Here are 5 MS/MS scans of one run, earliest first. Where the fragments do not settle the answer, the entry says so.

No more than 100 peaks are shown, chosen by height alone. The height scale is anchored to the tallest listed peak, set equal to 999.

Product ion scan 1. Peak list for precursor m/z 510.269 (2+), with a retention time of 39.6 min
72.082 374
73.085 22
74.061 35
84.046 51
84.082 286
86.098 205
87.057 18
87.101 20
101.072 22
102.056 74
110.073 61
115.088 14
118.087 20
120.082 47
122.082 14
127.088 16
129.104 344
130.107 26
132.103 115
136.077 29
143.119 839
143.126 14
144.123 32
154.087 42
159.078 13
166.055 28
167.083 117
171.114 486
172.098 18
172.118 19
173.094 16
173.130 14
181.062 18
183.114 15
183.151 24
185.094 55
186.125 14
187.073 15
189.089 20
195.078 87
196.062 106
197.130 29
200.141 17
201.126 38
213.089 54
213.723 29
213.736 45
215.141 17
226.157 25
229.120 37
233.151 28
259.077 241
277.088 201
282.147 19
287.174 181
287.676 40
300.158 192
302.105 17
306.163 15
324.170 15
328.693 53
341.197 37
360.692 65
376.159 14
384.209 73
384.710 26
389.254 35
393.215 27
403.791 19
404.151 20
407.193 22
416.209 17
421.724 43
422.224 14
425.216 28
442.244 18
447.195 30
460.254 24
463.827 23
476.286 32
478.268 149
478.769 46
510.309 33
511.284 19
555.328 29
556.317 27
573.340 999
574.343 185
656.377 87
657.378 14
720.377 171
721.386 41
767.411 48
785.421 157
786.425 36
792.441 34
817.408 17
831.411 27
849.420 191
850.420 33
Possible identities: {"AVEM[Oxidation]PSRTL": "almost certain, 99%"}
Monoisotopic mass: 1018.5117 Da
Order taken from the database: A1-V2
Peak annotations: 132.103: y1 +L | 233.151: y2 +T | 389.254: y3 +R | 476.286: y4 +S | 573.340: y5 +P | 287.174: y5++ | 720.377: y6 +M[Oxidation] | 360.692: y6++ | 849.420: y7 +E | 425.216: y7++ | 171.114: b2 +AV | 300.158: b3 +E | 447.195: b4 +M[Oxidation] | 215.141: y2-H2O | 555.328: y5-H2O | 556.317: y5-NH3 | 656.377: y6-CH4SO | 328.693: y6-CH4SO++ | 785.421: y7-CH4SO | 831.411: y7-H2O | 393.215: y7-CH4SO++ | 416.209: y7-H2O++ | 282.147: b3-H2O | 143.119: a2 | 478.268: precursor-CH4SO++ | 167.083: int PS-H2O | 185.094: int PS | 201.126: int VE-CO | 229.120: int VE | 259.077: int EM[Oxidation]-H2O | 277.088: int EM[Oxidation] | 341.197: int PSR | 376.159: int VEM[Oxidation] | 442.244: int PSRT | 72.082: imm V | 74.061: imm T | 84.046: imm E-H2O | 86.098: imm L/I | 102.056: imm E | 73.085: imm V iso1 | 87.101: imm L/I iso1 | 144.123: a2 iso1 | 172.118: b2 iso1 | 287.676: y5++ iso1 | 478.769: precursor-CH4SO++ iso1 | 574.343: y5 iso1 | 657.378: y6-CH4SO iso1 | 721.386: y6 iso1 | 786.425: y7-CH4SO iso1 | 850.420: y7 iso1

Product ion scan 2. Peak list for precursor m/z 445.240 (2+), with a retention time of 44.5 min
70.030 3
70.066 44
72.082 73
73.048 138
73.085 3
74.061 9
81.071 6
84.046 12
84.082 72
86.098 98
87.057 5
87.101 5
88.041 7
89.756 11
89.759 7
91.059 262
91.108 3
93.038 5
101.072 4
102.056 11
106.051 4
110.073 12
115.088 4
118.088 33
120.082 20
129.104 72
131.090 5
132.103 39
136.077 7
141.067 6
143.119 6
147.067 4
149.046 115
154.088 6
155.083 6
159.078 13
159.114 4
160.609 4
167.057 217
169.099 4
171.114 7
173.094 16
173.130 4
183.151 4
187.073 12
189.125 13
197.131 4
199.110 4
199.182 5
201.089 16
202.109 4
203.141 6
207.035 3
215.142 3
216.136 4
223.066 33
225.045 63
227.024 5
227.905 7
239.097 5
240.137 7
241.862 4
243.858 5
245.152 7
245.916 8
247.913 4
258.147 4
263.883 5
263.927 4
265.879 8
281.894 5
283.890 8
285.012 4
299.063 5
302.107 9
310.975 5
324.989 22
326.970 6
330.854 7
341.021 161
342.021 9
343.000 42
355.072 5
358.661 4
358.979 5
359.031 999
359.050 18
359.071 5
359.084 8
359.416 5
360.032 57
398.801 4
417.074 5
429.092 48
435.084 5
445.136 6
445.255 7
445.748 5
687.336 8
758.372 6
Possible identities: {"KEGLSGDAL": "about even, 60%", "anything else": "about even, 40%"}
Peak annotations: 132.103: y1 +L | 203.141: y2 +A | 258.147: b2 +KE | 687.336: b7 | 758.372: b8 +A | 240.137: b2-H2O | 84.046: imm E-H2O | 84.082: imm K-NH3 | 86.098: imm L/I | 88.041: imm D | 102.056: imm E | 87.101: imm L/I iso1

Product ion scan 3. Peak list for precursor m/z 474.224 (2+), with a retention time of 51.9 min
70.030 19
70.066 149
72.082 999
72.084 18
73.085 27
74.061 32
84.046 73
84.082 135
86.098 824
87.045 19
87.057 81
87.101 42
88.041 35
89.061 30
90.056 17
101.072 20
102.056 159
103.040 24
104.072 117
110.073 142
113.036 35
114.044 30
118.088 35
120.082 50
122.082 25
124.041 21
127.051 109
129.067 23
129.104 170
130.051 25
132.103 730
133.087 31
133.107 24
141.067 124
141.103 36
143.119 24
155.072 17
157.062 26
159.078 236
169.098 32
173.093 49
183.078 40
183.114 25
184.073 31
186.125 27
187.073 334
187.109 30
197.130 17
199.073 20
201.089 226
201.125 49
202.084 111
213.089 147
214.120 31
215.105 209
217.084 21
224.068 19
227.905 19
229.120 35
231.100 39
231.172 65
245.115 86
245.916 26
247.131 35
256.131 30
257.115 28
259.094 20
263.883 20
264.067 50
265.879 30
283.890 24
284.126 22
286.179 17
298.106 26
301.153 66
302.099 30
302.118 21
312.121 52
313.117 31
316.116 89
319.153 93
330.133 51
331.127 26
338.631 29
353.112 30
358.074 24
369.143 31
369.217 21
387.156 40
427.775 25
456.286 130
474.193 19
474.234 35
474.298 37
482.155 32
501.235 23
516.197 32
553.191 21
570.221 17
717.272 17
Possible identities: {"GEEAESNVL": "almost certain, 99%"}
Monoisotopic mass: 946.4244 Da
Order taken from the database: G1-E2, S6-N7
Peak annotations: 132.103: y1 +L | 231.172: y2 +V | 187.073: b2 +GE | 316.116: b3 +E | 387.156: b4 +A | 516.197: b5 +E | 717.272: b7 +SN | 298.106: b3-H2O | 369.143: b4-H2O | 159.078: a2 | 173.093: int EA-CO | 183.078: int EA-H2O | 184.073: int SN-H2O | 186.125: int NV-CO | 199.073: int ES-H2O | 201.089: int EA | 202.084: int SN | 214.120: int NV | 217.084: int ES | 231.100: int EE-CO | 259.094: int EE | 301.153: int SNV | 312.121: int EEA-H2O | 313.117: int ESN-H2O | 330.133: int EEA | 331.127: int ESN | 72.082: imm V | 84.046: imm E-H2O | 86.098: imm L/I | 87.057: imm N | 102.056: imm E | 73.085: imm V iso1 | 87.101: imm L/I iso1 | 133.107: y1 iso1

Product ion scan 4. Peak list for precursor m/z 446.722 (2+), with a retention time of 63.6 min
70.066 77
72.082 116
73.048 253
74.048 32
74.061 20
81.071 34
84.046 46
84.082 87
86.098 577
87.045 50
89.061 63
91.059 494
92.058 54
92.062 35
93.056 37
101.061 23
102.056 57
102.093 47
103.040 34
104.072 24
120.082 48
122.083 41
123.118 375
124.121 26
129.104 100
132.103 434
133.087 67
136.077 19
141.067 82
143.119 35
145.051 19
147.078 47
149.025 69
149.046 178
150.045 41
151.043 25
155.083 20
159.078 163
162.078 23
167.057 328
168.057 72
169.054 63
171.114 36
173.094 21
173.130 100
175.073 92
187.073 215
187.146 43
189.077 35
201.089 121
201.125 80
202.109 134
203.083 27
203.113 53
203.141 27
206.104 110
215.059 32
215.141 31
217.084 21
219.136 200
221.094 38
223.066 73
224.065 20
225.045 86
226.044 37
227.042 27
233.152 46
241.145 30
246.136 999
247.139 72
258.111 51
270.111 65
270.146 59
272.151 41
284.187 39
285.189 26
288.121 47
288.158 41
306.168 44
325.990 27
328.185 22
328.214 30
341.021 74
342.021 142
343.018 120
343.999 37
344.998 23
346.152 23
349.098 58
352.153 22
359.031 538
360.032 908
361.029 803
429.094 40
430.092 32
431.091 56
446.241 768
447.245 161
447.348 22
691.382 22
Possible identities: {"GEAESISSL": "almost certain, 99%"}
Monoisotopic mass: 891.4185 Da
Order taken from the database: G1-E2, E4-I6
Peak annotations: 132.103: y1 +L | 219.136: y2 +S | 306.168: y3 +S | 187.073: b2 +GE | 258.111: b3 +A | 201.125: y2-H2O | 288.158: y3-H2O | 159.078: a2 | 84.046: imm E-H2O | 86.098: imm L/I | 102.056: imm E

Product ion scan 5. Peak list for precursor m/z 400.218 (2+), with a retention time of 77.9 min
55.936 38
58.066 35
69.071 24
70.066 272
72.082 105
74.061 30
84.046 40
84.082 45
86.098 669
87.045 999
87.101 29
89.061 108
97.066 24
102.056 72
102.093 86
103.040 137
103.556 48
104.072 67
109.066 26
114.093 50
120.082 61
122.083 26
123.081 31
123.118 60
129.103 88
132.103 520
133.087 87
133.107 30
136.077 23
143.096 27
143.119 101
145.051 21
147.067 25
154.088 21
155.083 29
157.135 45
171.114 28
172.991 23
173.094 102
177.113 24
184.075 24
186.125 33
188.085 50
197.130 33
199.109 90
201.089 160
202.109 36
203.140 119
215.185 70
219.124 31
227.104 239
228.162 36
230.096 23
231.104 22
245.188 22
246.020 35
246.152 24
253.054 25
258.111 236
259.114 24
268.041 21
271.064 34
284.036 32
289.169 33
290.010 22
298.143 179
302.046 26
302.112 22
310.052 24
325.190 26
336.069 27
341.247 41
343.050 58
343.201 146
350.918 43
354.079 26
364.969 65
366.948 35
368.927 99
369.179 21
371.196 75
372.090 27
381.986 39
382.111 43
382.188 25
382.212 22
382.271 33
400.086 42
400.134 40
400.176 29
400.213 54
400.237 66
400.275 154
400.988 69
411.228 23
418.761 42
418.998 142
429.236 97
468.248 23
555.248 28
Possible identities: {"AEGIPEAL": "almost certain, 99%"}
Monoisotopic mass: 798.4123 Da
Order taken from the database: A1-E2
Peak annotations: 132.103: y1 +L | 203.140: y2 +A | 429.236: y4 +PE | 201.089: b2 +AE | 258.111: b3 +G | 371.196: b4 +I | 468.248: b5 +P | 114.093: y1-H2O | 411.228: y4-H2O | 173.094: a2 | 343.201: a4 | 400.213: precursor++ | 298.143: int PEA | 70.066: imm P | 84.046: imm E-H2O | 86.098: imm L/I | 102.056: imm E | 87.101: imm L/I iso1 | 133.107: y1 iso1 | 259.114: b3 iso1

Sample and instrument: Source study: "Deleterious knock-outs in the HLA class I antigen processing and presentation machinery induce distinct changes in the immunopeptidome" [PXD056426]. Species of origin: Homo sapiens. Recorded for this sample: strain: HAP1; material: cultured cells; extract: HLA class I immunopeptides (W6/32 immunoprecipitation). The workflow contained no protease digestion step. Data were collected with HCD fragmentation on Q Exactive HF.